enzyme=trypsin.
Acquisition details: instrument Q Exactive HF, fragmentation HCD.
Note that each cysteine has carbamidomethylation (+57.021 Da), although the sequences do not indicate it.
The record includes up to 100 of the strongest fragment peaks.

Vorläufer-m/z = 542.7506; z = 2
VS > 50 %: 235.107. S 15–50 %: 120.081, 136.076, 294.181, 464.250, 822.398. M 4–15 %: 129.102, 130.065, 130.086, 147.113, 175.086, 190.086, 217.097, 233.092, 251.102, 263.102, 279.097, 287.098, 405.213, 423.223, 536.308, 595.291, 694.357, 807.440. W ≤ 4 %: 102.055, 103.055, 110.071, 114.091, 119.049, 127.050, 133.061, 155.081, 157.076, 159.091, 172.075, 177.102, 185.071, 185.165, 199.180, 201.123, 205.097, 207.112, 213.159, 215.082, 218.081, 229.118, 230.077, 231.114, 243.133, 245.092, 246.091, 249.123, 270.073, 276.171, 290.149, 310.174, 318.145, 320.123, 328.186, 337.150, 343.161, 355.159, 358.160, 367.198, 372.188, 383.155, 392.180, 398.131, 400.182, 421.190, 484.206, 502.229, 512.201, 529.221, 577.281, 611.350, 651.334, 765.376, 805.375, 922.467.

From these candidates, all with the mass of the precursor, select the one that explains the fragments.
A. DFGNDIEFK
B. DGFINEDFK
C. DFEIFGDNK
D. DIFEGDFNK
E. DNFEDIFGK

Result: A, DFGNDIEFK. A count of matched b and y ions gives 9 for A, 4 for B, 3 for C, 3 for D and 2 for E.

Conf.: 0.99
Annotation: E immonium = 102.06, F immonium = 120.08, y1-H2O = 129.10, y1-NH3 = 130.09, y1 = 147.11, internal FG-CO = 177.10, internal DI-CO = 201.12, internal FG = 205.10, internal DI = 229.12, internal ND = 230.08, a2 = 235.11, internal IE = 243.13, b2-H2O = 245.09, b2 = 263.10, y2-H2O = 276.17, internal GND = 287.10, y2 = 294.18, b3 = 320.12, internal NDI = 343.16, internal DIE = 358.16, internal GNDI = 400.18, y3-H2O = 405.21, y3 = 423.22, y4 = 536.31, y5 = 651.33, y6 = 765.38, y7-NH3 = 805.38, y7 = 822.40